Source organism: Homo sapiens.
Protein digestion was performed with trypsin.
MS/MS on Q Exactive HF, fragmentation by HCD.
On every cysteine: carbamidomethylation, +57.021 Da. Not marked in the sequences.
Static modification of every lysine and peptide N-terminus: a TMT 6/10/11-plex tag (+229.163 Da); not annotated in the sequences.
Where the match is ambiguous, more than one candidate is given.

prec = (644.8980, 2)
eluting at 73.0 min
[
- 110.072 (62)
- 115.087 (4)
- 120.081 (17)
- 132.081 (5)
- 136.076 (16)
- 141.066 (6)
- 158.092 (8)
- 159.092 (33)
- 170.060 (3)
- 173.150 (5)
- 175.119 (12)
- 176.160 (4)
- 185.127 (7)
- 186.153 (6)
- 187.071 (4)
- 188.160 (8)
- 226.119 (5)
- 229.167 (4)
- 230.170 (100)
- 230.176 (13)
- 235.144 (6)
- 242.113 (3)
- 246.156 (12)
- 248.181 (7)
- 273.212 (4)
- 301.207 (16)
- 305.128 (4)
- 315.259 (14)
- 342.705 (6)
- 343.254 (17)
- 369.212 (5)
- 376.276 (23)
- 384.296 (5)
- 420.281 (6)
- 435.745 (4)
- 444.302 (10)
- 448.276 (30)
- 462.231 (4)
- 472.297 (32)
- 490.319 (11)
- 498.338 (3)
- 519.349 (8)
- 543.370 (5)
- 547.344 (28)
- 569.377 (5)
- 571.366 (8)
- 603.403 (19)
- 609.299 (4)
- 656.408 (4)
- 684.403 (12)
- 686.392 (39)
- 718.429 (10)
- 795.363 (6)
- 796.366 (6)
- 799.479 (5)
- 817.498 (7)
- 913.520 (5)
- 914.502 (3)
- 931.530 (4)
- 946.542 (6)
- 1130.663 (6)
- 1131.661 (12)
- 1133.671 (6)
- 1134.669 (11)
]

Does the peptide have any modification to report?
No.

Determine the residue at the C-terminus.
K = lysine.

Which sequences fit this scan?
LEVDLNK
How sure: 99%

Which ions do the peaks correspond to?
230.170 = whole tag | 315.259 = a1+ | 343.254 = b1+ | 376.276 = y1+ | 444.302 = a2+ | 472.297 = b2+ | 490.319 = y2+ | 543.370 = a3+ | 571.366 = b3+ | 603.403 = y3+ | 686.392 = b4+ | 718.429 = y4+ | 799.479 = b5+ | 817.498 = y5+ | 913.520 = b6+ | 946.542 = y6+

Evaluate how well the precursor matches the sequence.
The theoretical value, m/z 644.8975, yields a relative error of +0.8 ppm.

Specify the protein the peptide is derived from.
Golgin subfamily A member 4 (GOLGA4, Q13439), residues 1139 to 1145.